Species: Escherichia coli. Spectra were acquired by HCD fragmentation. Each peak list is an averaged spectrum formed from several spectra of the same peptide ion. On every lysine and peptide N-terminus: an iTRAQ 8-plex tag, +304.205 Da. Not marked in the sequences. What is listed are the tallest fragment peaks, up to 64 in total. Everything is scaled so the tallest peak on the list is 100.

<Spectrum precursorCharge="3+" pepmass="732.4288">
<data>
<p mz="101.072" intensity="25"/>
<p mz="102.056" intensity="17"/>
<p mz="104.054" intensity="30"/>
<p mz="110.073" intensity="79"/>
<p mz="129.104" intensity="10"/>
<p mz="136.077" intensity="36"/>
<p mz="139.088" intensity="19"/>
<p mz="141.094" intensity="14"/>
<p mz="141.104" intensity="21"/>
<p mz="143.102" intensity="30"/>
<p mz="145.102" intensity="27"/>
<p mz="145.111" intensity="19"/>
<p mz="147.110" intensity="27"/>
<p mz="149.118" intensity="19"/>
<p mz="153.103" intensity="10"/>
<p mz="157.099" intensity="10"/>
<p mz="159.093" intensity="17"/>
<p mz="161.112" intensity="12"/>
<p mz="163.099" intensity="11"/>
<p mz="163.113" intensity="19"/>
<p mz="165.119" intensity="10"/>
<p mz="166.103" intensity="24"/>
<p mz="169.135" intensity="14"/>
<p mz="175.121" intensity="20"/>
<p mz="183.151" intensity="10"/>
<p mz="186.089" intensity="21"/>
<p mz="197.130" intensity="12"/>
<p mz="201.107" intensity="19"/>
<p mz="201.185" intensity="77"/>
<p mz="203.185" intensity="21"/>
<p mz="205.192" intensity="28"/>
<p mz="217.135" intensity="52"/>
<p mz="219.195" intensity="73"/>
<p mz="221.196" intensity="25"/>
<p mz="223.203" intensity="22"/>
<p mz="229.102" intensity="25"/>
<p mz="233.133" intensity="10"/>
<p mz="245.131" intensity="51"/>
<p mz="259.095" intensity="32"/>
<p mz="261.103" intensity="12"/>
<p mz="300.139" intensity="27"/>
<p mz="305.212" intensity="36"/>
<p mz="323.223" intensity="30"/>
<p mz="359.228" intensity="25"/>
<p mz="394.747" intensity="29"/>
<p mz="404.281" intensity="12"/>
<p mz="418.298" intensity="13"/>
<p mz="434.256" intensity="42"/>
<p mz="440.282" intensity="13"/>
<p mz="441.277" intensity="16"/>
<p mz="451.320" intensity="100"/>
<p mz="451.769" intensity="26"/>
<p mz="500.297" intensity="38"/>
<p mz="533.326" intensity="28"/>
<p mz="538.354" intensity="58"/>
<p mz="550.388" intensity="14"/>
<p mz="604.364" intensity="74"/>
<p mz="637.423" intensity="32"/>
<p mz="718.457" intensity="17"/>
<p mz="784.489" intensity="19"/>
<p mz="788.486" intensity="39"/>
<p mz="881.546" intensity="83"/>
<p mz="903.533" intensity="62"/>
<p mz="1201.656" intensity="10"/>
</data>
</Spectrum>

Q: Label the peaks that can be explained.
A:
451.320 → y(1)
881.546 → y(5)
604.364 → b(3)
538.354 → y(2)
434.256 → b(1)
788.486 → b(5)
305.212 → intact tag
637.423 → y(3)
104.054 → immonium M
533.326 → b(2)
300.139 → internal PMA
784.489 → y(4)
102.056 → immonium E
441.277 → y(5)²⁺
1201.656 → b(9)

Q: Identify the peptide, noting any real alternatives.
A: EVAIANPMALPFVSK (prob. 0.99)

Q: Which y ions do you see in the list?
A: y1, y2, y3, y4 and y5.